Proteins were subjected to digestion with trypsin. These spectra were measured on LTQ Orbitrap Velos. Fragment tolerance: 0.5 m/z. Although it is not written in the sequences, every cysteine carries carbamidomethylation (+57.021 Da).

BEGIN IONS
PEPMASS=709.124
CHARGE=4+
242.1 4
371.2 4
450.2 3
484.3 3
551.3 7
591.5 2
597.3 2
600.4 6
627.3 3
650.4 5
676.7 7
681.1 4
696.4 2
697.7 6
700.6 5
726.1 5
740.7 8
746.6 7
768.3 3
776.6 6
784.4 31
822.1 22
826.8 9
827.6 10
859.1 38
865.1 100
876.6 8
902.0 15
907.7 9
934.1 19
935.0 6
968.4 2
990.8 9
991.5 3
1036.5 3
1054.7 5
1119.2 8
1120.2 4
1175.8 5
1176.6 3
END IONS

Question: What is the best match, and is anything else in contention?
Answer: IQEIIEQLDVTTSEYEK(+8.01)EK(+8.01)LNER(+10.01) (prob. 99%)

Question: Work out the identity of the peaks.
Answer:
726.1  y11 2+
776.6  y12 2+ +T
826.8  y13 2+ +T
876.6  y14 2+ +V
934.1  y15 2+ +D
990.8  y16 2+ +L
1119.2  y18 2+ +EQ
746.6  y18 3+
1175.8  y19 2+ +I
784.4  y19 3+
822.1  y20 3+ +I
865.1  y21 3+ +E
907.7  y22 3+ +Q
242.1  b2 +IQ
371.2  b3 +E
484.3  b4 +I
597.3  b5 +I

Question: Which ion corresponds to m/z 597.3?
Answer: Identity of m/z 597.3: b5 - the first 5 residues (IQEII), charge 1+.